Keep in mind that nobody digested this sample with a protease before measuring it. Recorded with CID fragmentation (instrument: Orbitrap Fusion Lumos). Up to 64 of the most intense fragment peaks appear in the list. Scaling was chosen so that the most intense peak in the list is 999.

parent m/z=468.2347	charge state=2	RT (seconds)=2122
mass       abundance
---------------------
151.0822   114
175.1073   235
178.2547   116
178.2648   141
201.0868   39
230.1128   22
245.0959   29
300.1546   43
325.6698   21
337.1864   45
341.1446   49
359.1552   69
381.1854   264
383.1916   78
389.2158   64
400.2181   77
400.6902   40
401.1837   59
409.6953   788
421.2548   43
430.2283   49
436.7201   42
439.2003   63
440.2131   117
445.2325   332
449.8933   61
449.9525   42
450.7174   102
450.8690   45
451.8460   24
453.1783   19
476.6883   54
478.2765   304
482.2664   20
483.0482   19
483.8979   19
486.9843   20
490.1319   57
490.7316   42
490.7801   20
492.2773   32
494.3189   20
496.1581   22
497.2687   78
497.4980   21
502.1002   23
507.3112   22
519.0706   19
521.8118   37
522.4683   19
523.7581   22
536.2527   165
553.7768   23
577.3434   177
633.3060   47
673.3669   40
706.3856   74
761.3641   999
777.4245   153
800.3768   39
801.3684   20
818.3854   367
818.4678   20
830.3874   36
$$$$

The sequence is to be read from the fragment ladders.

The 2+ precursor at m/z 468.2347 corresponds to a neutral mass of 934.455 Da.

Series: y; read from: C-terminus; start: water plus a proton (19.018):
y(n) 175.1073: +156.0895 = perhaps R, or G + V (order unknown)
y(n) 400.2181: +225.1108 = perhaps P + Q (order unknown)
y(n) 497.2687: +97.0506 = P
Last y ion to whole peptide (MH+): 438.19 = a stretch that the mass alone does not identify

b ladder (N-terminus first), start = proton (1.007):
b2 245.0959: +244.0886 = perhaps D + E, or M(+15.99) + P (order unknown)
b4 439.2003: +194.1044 = possibly P + P
b5 536.2527: +97.0524 = P
b6 633.3060: +97.0533 = P
b7 761.3641: +128.0581 = Q
b8 818.3854: +57.0213 = G
From the final b ion to the whole peptide (MH+ minus water): 99.07 = V

Result: [244.0886][194.1044]PPQGV, incomplete where a mass is shown.

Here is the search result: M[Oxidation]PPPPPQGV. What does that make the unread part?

Gap 244.0886 -> M[Oxidation]P (244.088)
Gap 194.1044 -> PP (194.106)
Peptide mass: 934.458 Da (calculated).

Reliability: 95%
Peak assignments: y2 = 175.11, y4 = 400.22, y5 = 497.27, b2 = 245.10, b4 = 439.20, b5 = 536.25, b6 = 633.31, b7 = 761.36, b8 = 818.39, y4-NH3 = 383.19, b8-H2O = 800.38, PPPP internal = 389.22